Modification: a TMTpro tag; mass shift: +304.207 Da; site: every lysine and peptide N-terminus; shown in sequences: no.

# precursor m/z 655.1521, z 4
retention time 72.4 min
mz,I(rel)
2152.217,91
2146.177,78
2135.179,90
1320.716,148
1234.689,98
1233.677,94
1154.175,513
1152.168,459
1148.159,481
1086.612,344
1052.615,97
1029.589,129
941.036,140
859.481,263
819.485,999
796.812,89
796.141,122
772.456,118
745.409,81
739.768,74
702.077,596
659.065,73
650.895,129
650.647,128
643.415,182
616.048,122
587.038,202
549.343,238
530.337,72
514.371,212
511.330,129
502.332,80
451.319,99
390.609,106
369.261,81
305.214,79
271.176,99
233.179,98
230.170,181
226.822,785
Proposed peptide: KKQSFGGLSEEILLR (confidence 99%)
Modifications: only the fixed ones | Formula: C100[13C]21H204N24[15N]6O32 | Theoretical neutral mass: 2616.5785 Da | Share of listed intensity explained: 48% | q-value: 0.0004 | Source protein: 2-oxoisovalerate dehydrogenase subunit alpha (Bd0972, Q6MP90) | Location: 43-57 | Protein's organism: Bdellovibrio bacteriovorus | Order taken from the database: L13-R15
What each peak is: 271.176 y2-NH3; 305.214 tag ion; 369.261 b1^2+; 390.609 b2^3+; 511.330 b5^3+; 514.371 y4; 530.337 b6^3+; 549.343 b7^3+; 587.038 b8^3+; 616.048 b9^3+; 643.415 y5; 650.647 p-H2O^4+; 650.895 p-NH3^4+; 659.065 b10^3+; 702.077 b11^3+; 739.768 b12^3+; 772.456 y6; 859.481 y7; 941.036 y14^2+; 1029.589 y9; 1052.615 b11^2+; 1086.612 y10; 1233.677 y11; 1234.689 y11 isotope; 1320.716 y12

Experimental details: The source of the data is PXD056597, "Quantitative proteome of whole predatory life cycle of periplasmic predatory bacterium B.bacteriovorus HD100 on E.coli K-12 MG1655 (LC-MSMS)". This one is from Bdellovibrio bacteriovorus HD100. Recorded for this sample: strain: HD100 and K-12 MG1655; material: cell pellet; genotype: wild type; medium: Ca/HEPES buffer. The proteins had been digested by trypsin. The instrument used was Orbitrap Fusion Lumos.